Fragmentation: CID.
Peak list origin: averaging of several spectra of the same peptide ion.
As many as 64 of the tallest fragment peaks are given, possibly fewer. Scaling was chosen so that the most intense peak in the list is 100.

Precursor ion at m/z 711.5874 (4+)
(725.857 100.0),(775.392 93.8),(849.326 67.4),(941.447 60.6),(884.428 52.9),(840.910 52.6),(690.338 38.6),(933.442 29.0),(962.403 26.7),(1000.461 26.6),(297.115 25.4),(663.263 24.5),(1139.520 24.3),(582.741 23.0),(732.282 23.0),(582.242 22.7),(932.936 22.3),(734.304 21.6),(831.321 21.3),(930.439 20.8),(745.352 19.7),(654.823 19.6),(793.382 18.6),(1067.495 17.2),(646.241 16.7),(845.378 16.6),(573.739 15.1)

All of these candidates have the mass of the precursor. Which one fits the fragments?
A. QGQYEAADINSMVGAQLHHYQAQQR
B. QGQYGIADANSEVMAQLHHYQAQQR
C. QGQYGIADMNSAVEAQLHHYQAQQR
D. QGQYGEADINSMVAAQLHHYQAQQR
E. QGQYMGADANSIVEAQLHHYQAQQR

Choice D (QGQYGEADINSMVAAQLHHYQAQQR). Matching the b and y ions to the spectrum gives 5 for A, 5 for B, 5 for C, 14 for D and 5 for E.

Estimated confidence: 0.99
Ion assignments:
ion	m/z
y6	793.382
y7	930.439
y8	1067.495
y10++	654.823
y11++	690.338
y12++	725.857
y13++	775.392
y14++	840.910
y15++	884.428
y16++	941.447
b6	663.263
b7	734.304
b8	849.326
b9	962.403
y16-NH3++	932.936
b3-NH3	297.115
b6-NH3	646.241
b8-H2O	831.321
y16-NH3++ isotope	933.442